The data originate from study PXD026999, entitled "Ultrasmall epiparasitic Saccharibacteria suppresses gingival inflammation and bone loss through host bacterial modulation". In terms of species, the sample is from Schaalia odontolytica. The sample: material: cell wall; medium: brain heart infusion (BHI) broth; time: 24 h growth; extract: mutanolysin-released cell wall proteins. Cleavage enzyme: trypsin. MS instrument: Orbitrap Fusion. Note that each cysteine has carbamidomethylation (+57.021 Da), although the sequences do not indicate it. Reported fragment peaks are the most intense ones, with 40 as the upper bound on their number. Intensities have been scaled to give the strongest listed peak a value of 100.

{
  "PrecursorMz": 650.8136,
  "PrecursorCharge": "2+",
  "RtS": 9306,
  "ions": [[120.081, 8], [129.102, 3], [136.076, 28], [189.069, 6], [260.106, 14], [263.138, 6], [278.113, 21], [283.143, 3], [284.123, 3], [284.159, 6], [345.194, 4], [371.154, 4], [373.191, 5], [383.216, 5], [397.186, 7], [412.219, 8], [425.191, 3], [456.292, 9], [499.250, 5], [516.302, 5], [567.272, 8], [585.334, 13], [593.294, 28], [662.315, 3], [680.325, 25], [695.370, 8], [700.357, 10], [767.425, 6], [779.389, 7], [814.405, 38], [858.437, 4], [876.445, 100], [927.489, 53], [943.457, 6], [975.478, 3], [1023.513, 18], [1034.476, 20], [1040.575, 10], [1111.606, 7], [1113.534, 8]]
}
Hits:
1. GGYFPVSPADKY | high
PTMs: none
Elemental formula: C62H85N13O18
Explained intensity: 53%
Cleavages seen: 5 of 11
Observed mass: 1299.613 Da
Specificity: one end was not made by the enzyme
Residues the ladder does not order: G1-Y3, P8-Y12
Annotation:
mz,ion
120.081,imm(F)
136.076,imm(Y)
260.106,b3-H2O
278.113,b3
284.123,int PAD
284.159,int PVS
371.154,int SPAD
412.219,int PADK
593.294,y5
662.315,y6-H2O
680.325,y6
779.389,y7
858.437,y8-H2O
876.445,y8
1023.513,y9